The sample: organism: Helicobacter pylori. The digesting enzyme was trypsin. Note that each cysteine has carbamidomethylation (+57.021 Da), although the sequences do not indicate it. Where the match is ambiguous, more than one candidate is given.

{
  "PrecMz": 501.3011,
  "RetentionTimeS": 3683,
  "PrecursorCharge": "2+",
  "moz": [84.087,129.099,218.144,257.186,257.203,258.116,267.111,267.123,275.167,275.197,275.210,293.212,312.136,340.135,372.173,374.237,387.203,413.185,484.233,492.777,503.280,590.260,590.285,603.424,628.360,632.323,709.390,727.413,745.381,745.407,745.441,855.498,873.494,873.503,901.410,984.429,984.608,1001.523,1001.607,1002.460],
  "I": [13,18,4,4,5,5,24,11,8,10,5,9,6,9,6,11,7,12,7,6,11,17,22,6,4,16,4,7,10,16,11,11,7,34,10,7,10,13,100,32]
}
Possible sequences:
1) KKLEEVGAK - 99%
Mods: none
Calculated monoisotopic mass: 1000.5917 Da
Explained intensity: 22%
Cleavages seen: 7 of 8
Protein match: Large ribosomal subunit protein bL12 (rplL, P55834)
Protein positions: 113-121
Precursor neutral mass: 1000.588 Da
Order not shown by the fragments: G7-A8
Fragment assignments:
  873.503 y(8)
  745.407 y(7)
  632.323 y(6)
  374.237 y(4)
  503.280 y(5)
  855.498 b(8)
  275.167 y(3)
  372.173 internal-LEE
  628.360 b(5)